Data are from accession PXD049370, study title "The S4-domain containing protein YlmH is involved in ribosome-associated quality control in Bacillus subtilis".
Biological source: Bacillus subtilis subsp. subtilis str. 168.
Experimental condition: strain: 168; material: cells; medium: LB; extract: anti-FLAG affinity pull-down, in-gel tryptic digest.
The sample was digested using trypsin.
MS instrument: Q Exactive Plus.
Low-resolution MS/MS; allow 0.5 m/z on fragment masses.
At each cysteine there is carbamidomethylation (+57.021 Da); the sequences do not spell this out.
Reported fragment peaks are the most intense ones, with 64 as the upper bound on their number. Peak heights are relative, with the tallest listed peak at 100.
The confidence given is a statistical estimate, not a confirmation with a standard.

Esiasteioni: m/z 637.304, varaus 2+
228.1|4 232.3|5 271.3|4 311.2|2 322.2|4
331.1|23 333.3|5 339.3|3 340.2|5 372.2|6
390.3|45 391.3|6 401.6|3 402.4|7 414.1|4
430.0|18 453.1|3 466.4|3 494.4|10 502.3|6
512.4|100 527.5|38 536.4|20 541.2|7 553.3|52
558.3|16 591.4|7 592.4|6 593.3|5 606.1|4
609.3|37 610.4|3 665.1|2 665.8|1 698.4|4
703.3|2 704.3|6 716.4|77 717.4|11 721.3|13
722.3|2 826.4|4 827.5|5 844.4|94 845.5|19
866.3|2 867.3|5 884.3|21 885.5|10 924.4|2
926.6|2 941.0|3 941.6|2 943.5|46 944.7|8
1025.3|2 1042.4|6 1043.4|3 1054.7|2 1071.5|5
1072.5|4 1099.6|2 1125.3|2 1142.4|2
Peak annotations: y2 at 232.3, b3 at 331.1, y3 at 333.3, y4-H2O at 372.2, y4 at 390.3, y4 M+1 at 391.3, y9-H2O++ at 527.5, y9++ at 536.4, b5-NH3 at 541.2, y5 at 553.3, b5 at 558.3, y6-H2O at 698.4, b6-H2O at 703.3, b6-NH3 at 704.3, y6 at 716.4, y6 M+1 at 717.4, b6 at 721.3, b6 M+1 at 722.3, y7-H2O at 826.4, y7-NH3 at 827.5, y7 at 844.4, y7 M+1 at 845.5, b7-NH3 at 867.3, b7 at 884.3, b7 M+1 at 885.5, b8-NH3 at 924.4, y8 at 943.5, y8 M+1 at 944.7, b9 at 1042.4, b9 M+1 at 1043.4, b10 at 1099.6
Likeliest peptide: MAQVQYYGTGR [99%]
Modifications: none
Chemical formula: C55H84N16O17S
Calculated monoisotopic mass: 1272.5921 Da
Share of listed intensity explained: 68%
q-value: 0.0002
From protein: Small ribosomal subunit protein uS9 (rpsI, P21470)
Position in protein: 1-11
Protein's organism: Bacillus subtilis
Precursor neutral mass: 1272.593 Da
Residues whose order the peaks leave open: M1-A2